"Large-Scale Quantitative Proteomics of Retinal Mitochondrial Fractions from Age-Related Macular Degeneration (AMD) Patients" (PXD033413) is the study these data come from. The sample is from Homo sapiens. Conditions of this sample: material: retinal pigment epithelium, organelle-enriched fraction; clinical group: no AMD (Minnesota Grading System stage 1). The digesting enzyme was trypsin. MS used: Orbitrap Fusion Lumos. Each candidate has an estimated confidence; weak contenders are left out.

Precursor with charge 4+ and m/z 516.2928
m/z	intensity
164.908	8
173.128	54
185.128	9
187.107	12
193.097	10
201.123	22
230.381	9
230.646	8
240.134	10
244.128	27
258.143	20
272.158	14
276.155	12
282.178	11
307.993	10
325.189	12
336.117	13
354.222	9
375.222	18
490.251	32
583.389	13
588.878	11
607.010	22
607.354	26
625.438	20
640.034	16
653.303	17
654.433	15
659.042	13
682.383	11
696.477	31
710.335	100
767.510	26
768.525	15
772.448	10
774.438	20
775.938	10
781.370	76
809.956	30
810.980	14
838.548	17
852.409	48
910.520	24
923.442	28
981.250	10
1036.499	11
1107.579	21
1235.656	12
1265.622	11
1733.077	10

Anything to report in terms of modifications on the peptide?
No modification to report.

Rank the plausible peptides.
SGVSLAALKKALAAAGYDVEK [99%]

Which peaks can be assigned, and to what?
int(SL-CO)	173.128
int(LA)	185.128
int(VS)	187.107
int(SL)	201.123
b3	244.128
y2-H2O	258.143
int(SLA)	272.158
y2	276.155
int(GYD)	336.117
y3	375.222
y4	490.251
y18+++	607.010
y19+++	640.034
y5	653.303
y20+++	659.042
y13++	682.383
y6	710.335
y15++	774.438
y7	781.370
y16++	809.956
y8	852.409
y9	923.442
y12	1235.656

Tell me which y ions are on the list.
y2, y3, y4, y5, y6, y7, y8, y9, y12, y13, y15, y16, y18, y19 and y20.

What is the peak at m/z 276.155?
The peak at m/z 276.155 is the ion y2, which here means the last 2 residues (EK), charge 1+.